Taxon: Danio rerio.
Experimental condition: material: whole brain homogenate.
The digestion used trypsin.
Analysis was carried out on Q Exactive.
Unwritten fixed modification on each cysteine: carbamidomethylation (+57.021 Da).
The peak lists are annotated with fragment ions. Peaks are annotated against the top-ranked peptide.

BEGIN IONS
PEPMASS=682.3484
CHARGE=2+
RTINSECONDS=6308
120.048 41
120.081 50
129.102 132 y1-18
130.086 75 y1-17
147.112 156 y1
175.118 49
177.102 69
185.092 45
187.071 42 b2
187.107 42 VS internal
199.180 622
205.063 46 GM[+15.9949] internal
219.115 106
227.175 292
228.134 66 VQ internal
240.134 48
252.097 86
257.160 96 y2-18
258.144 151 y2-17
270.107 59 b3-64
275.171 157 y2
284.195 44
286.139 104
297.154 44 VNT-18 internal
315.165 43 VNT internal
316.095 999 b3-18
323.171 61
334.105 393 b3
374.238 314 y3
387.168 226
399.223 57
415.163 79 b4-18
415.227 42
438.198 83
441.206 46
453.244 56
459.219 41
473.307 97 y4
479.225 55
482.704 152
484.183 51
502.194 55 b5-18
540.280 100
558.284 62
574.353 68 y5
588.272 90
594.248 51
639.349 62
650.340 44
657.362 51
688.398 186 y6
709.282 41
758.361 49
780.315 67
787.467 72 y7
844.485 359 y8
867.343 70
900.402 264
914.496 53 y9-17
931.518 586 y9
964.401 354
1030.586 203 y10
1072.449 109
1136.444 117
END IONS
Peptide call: EGM[+15.9949]VSGVNTVVQK
Estimated probability: 99%
PTMs: oxidation on M3
Formula: C56H98N16O21S
Precursor mass error: +0.7 ppm
Bonds covered: 11 of 12
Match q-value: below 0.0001
Protein match: Synuclein, gamma b (Breast cancer-specific protein 1) isoform X1 (sncgb, A0A8M9PWC8)
Neutral mass: 1362.682 Da
Likely interfering peptide: ILGDPSADDM[+15.9949]ANK (2+, m/z 681.81): 227.175 [b2], 284.195 [b3], 399.223 [b4], 479.225 [y4], 709.282 [y6], 780.315 [y7], 867.343 [y8], 964.401 [y9], 1136.444 [y11]